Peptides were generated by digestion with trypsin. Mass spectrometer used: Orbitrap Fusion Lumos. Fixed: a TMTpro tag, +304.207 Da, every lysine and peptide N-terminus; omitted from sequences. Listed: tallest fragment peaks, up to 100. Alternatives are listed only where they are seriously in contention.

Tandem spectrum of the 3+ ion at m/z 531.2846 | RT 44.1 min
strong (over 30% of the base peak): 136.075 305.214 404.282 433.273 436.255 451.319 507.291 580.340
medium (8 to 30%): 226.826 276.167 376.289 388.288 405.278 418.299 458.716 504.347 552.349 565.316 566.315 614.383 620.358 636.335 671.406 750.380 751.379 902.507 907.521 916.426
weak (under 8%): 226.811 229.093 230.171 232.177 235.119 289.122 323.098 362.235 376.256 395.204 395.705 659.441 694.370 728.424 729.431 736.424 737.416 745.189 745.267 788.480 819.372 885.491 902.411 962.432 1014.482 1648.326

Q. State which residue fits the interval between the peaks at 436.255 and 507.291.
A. Taking the difference yields 71.036, in agreement with alanine (A), residue mass 71.037.

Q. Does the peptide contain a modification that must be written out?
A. Modifications to report: none.

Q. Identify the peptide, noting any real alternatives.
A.
* MAENNGGYK (99%)

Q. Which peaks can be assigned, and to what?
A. y1 at 451.319; immonium Y at 136.075; b1 at 436.255; cleaved tag at 305.214; b2 at 507.291; y2 at 614.383; b3 at 636.335; b4 at 750.380; y3 at 671.406; int. NGG at 229.093; y4 at 728.424

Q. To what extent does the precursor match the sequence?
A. The theoretical m/z is 531.2847, which gives an error of -0.1 ppm.

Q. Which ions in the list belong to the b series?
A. b1, b2, b3 and b4.